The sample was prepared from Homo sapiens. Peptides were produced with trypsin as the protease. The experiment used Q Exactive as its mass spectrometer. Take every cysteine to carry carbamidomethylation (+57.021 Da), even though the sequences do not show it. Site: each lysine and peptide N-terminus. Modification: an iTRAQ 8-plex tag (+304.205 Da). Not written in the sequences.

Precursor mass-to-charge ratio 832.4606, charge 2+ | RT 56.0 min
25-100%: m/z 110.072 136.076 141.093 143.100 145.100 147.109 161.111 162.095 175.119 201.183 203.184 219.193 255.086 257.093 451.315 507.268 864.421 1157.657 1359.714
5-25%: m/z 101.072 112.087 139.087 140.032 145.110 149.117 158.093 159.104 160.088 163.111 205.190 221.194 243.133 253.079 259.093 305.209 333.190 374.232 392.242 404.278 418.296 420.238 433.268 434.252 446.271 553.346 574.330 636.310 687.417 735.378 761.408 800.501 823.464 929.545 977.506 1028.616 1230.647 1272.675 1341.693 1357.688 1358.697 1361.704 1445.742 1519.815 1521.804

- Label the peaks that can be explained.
  175.119 y1, 446.271 y4, 574.330 y5, 687.417 y6, 800.501 y7, 929.545 y8, 1028.616 y9, 1157.657 y10, 1272.675 y11, 392.242 b1, 507.268 b2, 636.310 b3, 735.378 b4, 864.421 b5, 977.506 b6, 158.093 y1-NH3, 823.464 p-H2O++, 101.072 imm. Q, 112.087 imm. R-NH3

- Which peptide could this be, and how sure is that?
  SDEVEIIQGLTR (0.99)

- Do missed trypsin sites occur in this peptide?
  Missed cleavages: none.